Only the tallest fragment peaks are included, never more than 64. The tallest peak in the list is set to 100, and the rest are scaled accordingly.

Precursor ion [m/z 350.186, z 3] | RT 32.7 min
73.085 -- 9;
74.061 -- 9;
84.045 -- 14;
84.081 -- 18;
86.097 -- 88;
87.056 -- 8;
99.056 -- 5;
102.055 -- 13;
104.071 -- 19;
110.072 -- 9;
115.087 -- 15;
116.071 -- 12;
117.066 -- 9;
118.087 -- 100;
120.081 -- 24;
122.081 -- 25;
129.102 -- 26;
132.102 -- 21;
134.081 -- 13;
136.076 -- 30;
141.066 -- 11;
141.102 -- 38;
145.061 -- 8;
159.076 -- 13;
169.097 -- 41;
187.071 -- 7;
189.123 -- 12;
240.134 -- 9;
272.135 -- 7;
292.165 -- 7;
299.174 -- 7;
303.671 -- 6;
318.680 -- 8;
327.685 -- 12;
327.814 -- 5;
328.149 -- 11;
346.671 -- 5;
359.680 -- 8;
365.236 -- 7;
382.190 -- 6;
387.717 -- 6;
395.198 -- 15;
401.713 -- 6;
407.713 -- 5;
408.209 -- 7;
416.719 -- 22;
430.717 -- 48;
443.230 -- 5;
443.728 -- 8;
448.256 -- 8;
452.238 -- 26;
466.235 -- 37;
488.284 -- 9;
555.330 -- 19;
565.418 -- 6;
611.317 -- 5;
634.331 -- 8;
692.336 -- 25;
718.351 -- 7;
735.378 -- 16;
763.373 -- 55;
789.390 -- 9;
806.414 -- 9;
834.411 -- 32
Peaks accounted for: 84.045 is imm E-H2O | 84.081 is imm K-NH3 | 102.055 is imm E | 118.087 is y1+ | 136.076 is imm Y | 189.123 is y2+ | 240.134 is int PAA | 272.135 is b2+ | 346.671 is b5++ | 395.198 is b6++ | 430.717 is b7++ | 466.235 is b8++ | 692.336 is b5+ | 789.390 is b6+
Interpretation: RDKYEPAAV
Chance of being right: 0.98
Modified residues: none
Calculated mass: 1047.5349 Da
Matched intensity: 31%
Neutral mass: 1047.536 Da
Order not fixed by the main ion series: R1-D2, K3-E5

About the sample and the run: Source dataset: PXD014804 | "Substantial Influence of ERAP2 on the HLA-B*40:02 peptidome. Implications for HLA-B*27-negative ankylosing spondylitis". The sample was prepared from Homo sapiens. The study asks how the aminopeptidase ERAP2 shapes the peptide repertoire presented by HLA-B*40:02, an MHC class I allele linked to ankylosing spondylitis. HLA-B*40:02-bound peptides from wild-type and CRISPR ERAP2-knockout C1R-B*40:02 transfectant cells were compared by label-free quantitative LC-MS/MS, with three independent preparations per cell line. Sample details: strain: HMy2.C1R transfected with HLA-B*40:02; material: B lymphoblastoid cells; extract: HLA class I-bound peptides (W6/32 immunoaffinity, acid elution). Which protease was used? None; the peptides were measured undigested. The instrument was Q Exactive, and the fragmentation method was HCD.